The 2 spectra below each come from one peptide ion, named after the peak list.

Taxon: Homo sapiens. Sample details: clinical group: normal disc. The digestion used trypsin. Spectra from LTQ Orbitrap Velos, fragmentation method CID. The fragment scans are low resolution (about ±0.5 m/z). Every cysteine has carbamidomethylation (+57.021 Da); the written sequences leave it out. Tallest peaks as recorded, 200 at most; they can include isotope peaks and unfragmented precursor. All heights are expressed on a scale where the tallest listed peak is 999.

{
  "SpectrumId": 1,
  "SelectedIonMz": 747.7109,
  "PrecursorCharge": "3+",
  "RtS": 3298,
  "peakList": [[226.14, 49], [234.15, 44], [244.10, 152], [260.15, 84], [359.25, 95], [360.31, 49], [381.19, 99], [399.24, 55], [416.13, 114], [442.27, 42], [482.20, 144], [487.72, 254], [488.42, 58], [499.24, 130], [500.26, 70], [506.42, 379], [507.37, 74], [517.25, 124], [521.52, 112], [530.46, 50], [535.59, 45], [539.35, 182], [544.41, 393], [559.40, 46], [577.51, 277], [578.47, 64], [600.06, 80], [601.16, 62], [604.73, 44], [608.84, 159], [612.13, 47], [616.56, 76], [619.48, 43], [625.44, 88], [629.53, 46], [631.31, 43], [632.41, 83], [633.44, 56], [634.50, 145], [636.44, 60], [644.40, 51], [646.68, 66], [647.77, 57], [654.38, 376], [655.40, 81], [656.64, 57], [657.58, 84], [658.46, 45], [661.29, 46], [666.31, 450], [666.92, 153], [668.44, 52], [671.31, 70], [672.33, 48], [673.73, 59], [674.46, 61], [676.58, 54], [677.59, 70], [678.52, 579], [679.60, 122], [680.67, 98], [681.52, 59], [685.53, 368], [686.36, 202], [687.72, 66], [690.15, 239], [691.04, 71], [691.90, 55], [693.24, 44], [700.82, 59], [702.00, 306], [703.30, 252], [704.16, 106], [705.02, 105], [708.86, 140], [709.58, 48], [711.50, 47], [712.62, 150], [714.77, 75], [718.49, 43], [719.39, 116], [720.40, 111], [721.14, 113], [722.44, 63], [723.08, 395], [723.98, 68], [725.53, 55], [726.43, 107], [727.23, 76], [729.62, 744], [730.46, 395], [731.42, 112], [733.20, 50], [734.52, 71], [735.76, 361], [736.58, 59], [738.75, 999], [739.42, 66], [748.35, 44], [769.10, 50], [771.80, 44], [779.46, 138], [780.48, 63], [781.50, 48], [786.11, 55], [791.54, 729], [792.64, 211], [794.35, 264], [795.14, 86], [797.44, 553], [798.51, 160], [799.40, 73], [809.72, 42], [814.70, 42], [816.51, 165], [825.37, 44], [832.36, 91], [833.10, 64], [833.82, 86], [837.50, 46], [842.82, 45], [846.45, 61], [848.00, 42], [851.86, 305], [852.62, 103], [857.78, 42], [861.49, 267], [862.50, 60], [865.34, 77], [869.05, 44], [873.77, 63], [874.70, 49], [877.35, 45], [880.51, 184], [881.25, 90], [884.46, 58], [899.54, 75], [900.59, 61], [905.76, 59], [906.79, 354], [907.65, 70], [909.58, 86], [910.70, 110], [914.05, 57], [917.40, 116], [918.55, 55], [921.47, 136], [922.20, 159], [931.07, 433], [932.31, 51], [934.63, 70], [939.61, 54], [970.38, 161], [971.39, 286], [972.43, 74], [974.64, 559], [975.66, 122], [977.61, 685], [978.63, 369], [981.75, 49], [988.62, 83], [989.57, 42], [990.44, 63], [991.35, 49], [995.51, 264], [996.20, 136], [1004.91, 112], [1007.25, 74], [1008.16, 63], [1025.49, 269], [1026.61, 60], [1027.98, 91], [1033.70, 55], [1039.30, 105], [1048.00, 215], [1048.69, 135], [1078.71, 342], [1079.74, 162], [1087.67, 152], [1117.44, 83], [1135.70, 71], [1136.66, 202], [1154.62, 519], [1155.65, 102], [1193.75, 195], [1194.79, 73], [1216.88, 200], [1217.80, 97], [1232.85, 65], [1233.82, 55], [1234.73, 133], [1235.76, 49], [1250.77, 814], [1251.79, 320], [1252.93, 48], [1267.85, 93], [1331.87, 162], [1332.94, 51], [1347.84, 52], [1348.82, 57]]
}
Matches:
1. IASDLTRSQDLMINSSQFSK 0.90
Peak annotations:
* 797.44 = y7
* 1154.62 = y10
* 666.31 = b12^2
* 931.07 = b17^2
* 723.08 = b13^2
* 544.41 = b10^2
* 1048.00 = b19^2
* 798.51 = y7 iso1
* 244.10 = a3
* 1087.67 = b10
* 482.20 = b5-H2O
* 1155.65 = y10 iso1
* 381.19 = y3
* 657.58 = y17^3 or b12-H2O^2
* 234.15 = y2

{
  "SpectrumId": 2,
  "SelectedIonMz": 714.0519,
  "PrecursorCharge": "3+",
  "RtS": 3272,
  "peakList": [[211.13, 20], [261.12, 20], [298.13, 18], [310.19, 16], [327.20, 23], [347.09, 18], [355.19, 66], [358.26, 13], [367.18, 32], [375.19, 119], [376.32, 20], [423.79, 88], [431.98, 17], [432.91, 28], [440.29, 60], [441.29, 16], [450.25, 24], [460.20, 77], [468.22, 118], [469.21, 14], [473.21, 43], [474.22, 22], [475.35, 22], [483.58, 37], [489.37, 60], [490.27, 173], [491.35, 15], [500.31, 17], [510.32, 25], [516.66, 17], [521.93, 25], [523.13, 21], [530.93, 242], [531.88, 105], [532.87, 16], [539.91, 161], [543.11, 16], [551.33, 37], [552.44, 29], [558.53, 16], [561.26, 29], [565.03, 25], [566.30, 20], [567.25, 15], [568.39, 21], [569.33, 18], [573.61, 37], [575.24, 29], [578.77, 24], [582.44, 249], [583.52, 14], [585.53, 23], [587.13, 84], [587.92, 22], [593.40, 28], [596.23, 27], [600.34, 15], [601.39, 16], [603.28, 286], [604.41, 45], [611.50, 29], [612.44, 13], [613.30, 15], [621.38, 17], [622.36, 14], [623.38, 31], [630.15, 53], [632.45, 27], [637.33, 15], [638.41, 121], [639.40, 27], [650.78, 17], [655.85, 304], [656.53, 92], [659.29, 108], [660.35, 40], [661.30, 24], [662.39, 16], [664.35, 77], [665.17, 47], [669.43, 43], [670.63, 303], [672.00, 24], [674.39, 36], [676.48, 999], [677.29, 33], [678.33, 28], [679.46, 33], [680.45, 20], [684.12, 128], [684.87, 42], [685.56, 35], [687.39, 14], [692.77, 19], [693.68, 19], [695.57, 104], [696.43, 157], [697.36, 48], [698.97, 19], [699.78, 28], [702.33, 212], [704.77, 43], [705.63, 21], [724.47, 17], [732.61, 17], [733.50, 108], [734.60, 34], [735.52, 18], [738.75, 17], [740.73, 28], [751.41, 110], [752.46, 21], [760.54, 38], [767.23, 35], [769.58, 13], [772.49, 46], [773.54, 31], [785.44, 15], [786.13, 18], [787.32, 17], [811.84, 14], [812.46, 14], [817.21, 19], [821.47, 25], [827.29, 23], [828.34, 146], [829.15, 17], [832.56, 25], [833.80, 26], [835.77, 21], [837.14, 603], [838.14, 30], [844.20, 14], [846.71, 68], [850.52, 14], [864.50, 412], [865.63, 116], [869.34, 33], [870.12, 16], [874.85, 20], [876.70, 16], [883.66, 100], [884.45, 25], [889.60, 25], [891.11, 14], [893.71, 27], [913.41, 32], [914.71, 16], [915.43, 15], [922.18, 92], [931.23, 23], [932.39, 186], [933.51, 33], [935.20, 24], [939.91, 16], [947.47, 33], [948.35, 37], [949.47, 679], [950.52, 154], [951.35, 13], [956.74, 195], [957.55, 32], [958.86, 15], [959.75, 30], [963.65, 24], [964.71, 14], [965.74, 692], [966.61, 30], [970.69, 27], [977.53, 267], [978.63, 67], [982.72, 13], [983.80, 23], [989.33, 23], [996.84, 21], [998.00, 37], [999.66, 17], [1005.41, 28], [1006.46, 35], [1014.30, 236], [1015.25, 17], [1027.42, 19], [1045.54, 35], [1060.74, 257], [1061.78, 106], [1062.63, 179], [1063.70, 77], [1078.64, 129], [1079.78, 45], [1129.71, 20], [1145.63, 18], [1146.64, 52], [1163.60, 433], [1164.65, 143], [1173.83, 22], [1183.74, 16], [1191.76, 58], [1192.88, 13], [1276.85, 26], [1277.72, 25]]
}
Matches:
1. IQLQYSQSLIEKDQYRK 0.98
Peak annotations:
* 676.48 = y16^3
* 1014.30 = y16^2
* 733.50 = b6
* 695.57 = y11-H2O^2
* 734.60 = b6 iso1